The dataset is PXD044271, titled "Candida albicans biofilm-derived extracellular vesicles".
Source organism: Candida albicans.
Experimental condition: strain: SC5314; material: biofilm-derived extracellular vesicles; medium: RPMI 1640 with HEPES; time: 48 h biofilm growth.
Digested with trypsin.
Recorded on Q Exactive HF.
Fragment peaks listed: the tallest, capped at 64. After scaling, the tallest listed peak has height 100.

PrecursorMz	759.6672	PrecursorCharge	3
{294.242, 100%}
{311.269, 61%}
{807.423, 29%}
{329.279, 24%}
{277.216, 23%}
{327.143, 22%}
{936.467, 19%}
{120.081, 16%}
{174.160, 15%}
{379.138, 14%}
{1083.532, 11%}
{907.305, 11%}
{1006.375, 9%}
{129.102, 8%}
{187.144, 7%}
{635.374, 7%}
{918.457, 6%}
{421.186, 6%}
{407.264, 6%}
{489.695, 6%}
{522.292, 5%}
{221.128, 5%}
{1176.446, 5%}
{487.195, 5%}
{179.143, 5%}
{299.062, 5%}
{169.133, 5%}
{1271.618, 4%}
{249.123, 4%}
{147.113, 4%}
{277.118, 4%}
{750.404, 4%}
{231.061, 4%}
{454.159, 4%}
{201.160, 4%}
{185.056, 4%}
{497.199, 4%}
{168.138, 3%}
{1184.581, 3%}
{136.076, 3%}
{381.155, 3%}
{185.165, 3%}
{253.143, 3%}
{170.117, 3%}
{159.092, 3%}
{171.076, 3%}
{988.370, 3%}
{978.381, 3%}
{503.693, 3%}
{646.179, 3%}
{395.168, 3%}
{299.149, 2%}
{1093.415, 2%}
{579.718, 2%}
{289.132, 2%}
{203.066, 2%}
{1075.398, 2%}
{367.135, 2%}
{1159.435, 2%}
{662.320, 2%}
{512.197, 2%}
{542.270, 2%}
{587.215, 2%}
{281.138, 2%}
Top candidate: N[+0.9840]DDGTC[+57.0215]KDVSTFEGDLDFLK
Certainty: firm
Not ruled out: n/a
PTMs: deamidation on N1 and carbamidomethylation on C6
Theoretical neutral mass: 2275.9791 Da
Bond coverage: 12 of 19
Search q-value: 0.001
Protein: Glucan 1,3-beta-glucosidase BGL2 (BGL2, Q5AMT2)
Position in protein: 30-49
Protein's organism: Candida albicans
Observed mass: 2275.980 Da
Stretches of unproven order: N1-D2, D3-D8, F18-L19
Interpreted peaks:
120.081 → immonium F
129.102 → y1-H2O
147.113 → y1
203.066 → a2
231.061 → b2
407.264 → y3
454.159 → b8++
503.693 → b9++
522.292 → y4
542.270 → y9++
635.374 → y5
646.179 → b6-H2O
750.404 → y6
807.423 → y7
907.305 → b8
918.457 → y8-H2O
936.467 → y8
978.381 → a9
988.370 → b9-H2O
1006.375 → b9
1075.398 → b10-H2O
1083.532 → y9
1093.415 → b10
1176.446 → b11-H2O
1184.581 → y10
1271.618 → y11